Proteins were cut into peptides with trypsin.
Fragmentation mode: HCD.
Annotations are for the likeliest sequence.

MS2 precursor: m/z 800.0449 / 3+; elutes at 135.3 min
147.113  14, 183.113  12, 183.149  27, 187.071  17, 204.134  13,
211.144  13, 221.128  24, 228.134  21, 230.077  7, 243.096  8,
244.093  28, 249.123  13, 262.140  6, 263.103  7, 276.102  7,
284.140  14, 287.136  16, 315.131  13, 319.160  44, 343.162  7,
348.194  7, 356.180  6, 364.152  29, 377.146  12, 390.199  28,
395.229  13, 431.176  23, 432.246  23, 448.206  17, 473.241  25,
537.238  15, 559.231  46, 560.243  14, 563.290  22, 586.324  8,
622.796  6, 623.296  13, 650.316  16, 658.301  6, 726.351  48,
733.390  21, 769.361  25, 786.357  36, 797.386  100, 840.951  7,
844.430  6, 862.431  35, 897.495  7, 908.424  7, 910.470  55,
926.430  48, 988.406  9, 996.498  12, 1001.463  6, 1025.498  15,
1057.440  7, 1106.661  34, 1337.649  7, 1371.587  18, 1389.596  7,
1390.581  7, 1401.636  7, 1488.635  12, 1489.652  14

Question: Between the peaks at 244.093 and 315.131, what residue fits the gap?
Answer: The spacing comes out at 71.038. That corresponds to alanine (A), residue mass 71.037.

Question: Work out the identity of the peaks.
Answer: {"y1 +K": 147.113, "y2 +G": 204.134, "y3 +D": 319.160, "y4 +L": 432.246, "y5 +M": 563.290, "y6 +Y": 726.351, "y7 +A": 797.386, "y8 +I": 910.470, "b2 +GE": 187.071, "b3 +G": 244.093, "b4 +A": 315.131, "b10": 1001.463, "b14": 1389.596, "b15 +V": 1488.635, "y7-18(2+)": 390.199, "b14-18": 1371.587, "a4": 287.136, "IAY internal": 348.194, "PSPI internal": 395.229, "EDSV internal": 431.176}

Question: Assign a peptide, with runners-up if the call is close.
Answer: GEGAPSPIYEGEDSVIAYMLDGK (99%)

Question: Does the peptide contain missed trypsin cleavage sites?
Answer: It has none.